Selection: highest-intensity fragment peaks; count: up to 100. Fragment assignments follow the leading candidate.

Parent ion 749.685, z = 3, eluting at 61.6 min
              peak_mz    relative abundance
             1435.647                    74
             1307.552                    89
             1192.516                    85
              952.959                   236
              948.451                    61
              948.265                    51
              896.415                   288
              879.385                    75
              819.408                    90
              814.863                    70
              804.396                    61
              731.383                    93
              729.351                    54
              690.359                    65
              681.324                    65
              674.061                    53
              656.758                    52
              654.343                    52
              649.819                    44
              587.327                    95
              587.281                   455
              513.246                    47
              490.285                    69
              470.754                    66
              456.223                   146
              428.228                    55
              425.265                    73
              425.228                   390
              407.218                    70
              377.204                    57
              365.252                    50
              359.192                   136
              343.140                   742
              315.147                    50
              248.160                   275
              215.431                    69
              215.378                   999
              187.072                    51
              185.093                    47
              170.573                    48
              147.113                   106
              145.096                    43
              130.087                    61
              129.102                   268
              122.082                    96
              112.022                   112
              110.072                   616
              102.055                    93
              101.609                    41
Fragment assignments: none
Proposed peptide: unassigned
Observed mass: 2246.033 Da

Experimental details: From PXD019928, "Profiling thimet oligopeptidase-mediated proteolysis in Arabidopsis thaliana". This one is from Arabidopsis thaliana. Peptides were generated by digestion with trypsin. Acquired on Q Exactive HF-X.